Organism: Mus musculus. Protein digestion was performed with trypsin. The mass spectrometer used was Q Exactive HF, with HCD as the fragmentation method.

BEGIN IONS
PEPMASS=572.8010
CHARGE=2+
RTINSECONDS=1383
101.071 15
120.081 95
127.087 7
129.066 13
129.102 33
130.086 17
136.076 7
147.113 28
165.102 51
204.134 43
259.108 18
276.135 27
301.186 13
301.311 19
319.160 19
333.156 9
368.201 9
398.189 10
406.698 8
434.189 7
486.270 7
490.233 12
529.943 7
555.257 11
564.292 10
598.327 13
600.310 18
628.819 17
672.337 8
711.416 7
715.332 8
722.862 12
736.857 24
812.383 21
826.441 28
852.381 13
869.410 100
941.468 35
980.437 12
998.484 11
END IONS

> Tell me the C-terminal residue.
Lysine, K.

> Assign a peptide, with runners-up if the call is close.
1) RLAQELDDGK (99%)

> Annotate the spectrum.
101.071: imm. Q; 129.102: y1-H2O; 130.086: y1-NH3; 147.113: y1; 204.134: y2; 319.160: y3; 434.189: y4; 564.292: precursor-NH3++; 598.327: b5; 711.416: b6; 826.441: b7; 941.468: b8; 998.484: b9
Likely also present: FQGPDNGQGPK, charge 2, m/z 572.77; its peaks: 276.135: b2; 301.186: y3; 333.156: b3; 486.270: y5; 600.310: y6; 715.332: y7; 869.410: y9